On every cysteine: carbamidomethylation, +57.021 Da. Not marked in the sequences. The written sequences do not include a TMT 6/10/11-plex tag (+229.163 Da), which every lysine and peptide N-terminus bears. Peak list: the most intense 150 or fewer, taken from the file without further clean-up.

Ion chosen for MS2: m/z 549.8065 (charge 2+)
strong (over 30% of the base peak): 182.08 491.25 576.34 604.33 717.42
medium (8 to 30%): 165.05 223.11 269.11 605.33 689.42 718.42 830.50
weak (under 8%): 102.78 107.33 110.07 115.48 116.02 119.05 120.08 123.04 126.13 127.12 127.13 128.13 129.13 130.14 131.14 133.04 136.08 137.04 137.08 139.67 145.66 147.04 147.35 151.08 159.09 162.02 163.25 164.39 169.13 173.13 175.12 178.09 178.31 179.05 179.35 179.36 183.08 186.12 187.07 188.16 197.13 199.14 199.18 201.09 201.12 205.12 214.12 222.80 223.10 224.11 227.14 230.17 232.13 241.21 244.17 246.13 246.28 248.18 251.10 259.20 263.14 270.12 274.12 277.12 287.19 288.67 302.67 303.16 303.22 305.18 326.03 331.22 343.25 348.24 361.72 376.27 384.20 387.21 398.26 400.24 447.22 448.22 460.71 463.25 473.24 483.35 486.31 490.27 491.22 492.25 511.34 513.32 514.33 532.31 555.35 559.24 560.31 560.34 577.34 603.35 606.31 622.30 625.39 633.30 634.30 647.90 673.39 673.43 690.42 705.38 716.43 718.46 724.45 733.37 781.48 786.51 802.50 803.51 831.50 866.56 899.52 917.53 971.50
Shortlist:
1. TCLLISY	0.99
Mods: only the fixed ones
Calculated monoisotopic mass: 1097.5994 Da
Precursor error: -0.8 ppm
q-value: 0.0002
Measured neutral mass: 1097.598 Da
Peak identities:
- 182.08: y1 +Y
- 269.11: y2 +S
- 331.22: b1 +T
- 491.25: b2 +C
- 604.33: b3 +L
- 717.42: b4 +L
- 830.50: b5 +I
- 917.53: b6 +S
- 251.10: y2-H2O
- 473.24: b2-H2O
- 899.52: b6-H2O
- 303.22: a1
- 463.25: a2
- 576.34: a3
- 689.42: a4
- 802.50: a5
- 173.13: internal IS-CO
- 201.12: internal IS
- 246.13: internal CL-CO
- 274.12: internal CL
- 387.21: internal CLL
- 133.04: imm. C(cam)
- 136.08: imm. Y
- 230.17: cleaved tag
- 126.13: reporter ion
- 127.12: reporter ion
- 127.13: reporter ion
- 128.13: reporter ion
- 129.13: reporter ion
- 130.14: reporter ion
- 131.14: reporter ion
- 137.08: imm. Y M+1
- 183.08: y1 M+1
- 270.12: y2 M+1
- 492.25: b2 M+1
- 577.34: a3 M+1
- 605.33: b3 M+1
- 690.42: a4 M+1
- 718.42: b4 M+1
- 803.51: a5 M+1
- 831.50: b5 M+1

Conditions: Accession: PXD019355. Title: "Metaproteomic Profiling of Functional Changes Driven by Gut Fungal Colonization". organism=Mus musculus. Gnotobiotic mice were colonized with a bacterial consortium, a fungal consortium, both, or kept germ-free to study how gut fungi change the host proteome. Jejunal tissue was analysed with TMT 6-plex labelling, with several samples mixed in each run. Conditions of this sample: material: jejunal tissue. enzyme=trypsin. The instrument in this experiment was Orbitrap Fusion Lumos; ions were fragmented by HCD.